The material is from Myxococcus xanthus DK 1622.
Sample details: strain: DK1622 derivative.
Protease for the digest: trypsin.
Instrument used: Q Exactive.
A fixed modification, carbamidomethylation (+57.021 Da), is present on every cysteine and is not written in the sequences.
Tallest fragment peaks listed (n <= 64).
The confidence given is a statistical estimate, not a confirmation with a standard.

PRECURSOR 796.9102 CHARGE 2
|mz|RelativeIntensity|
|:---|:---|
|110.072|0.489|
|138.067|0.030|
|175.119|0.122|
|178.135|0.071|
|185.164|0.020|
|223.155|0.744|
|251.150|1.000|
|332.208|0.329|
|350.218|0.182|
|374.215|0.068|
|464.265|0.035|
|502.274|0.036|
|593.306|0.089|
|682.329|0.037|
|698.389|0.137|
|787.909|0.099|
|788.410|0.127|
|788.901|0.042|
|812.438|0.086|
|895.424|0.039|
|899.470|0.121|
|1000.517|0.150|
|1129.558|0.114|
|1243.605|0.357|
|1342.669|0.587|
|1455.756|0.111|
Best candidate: HLVNETSNPVQAQR
Match confidence: 99%
Calculated monoisotopic mass: 1591.8067 Da | Precursor mass error: -0.5 ppm | Intensity explained: 96% | Backbone bonds with an ion: 11 of 13 | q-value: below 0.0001 | Protein: Methyltransferase type 12 domain-containing protein (MXAN_2245, Q1DA57) | Taxon: Myxococcus xanthus | Measured neutral mass: 1591.806 Da | Order taken from the database: P9-V10, A12-Q13
Ion assignments: 251.150 b2, 223.155 a2, 1342.669 y12, 110.072 imm(H), 1243.605 y11, 332.208 b3-H2O, 350.218 b3, 1000.517 y9, 698.389 y6, 788.410 prec-H2O^2+ 13C, 175.119 y1, 899.470 y8, 1129.558 y10, 1455.756 y13, 787.909 prec-H2O^2+, 593.306 b5, 812.438 y7, 374.215 y3, 895.424 b8, 502.274 y4, 464.265 b4